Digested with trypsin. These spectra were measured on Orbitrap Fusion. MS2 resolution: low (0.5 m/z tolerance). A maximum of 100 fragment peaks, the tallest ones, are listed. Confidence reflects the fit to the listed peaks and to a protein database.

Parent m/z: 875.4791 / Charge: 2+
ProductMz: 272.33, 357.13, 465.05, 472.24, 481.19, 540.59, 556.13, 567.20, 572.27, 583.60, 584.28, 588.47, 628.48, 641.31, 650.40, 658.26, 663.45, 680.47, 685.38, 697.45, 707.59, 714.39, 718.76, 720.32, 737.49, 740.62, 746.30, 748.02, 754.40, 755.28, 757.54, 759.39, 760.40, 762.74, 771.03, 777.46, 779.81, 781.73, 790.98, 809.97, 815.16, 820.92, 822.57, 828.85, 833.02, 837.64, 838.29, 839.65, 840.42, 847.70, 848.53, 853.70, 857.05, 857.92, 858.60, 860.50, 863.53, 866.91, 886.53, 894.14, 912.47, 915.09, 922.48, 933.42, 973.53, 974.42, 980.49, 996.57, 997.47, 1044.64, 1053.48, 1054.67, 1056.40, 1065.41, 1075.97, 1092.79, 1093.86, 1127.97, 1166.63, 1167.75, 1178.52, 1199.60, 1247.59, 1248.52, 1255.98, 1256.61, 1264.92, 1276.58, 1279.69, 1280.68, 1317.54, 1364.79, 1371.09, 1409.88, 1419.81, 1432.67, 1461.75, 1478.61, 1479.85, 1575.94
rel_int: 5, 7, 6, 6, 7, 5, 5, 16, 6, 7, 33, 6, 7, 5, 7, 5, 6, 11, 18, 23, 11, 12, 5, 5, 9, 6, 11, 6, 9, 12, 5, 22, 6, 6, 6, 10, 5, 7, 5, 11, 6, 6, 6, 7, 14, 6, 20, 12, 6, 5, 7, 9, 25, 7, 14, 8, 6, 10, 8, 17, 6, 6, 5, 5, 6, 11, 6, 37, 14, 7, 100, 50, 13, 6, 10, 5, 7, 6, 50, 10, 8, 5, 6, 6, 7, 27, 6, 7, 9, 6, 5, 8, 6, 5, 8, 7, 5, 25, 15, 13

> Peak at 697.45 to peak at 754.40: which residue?
The peaks are 56.95 apart, matching glycine (G) with residue mass 57.02.

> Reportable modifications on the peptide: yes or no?
No.

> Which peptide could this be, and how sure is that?
NINEIIGPTLIGQDPR (99%)

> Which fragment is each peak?
572.27 = y5; 685.38 = y6; 996.57 = y9; 1053.48 = y10; 1166.63 = y11; 1279.69 = y12; 584.28 = b5; 697.45 = b6; 754.40 = b7; 1178.52 = b11; 1575.94 = b15; 567.20 = b5-NH3; 680.47 = b6-NH3; 737.49 = b7-NH3; 1461.75 = b14-NH3; 997.47 = y9 13C; 1054.67 = y10 13C; 1167.75 = y11 13C; 1280.68 = y12 13C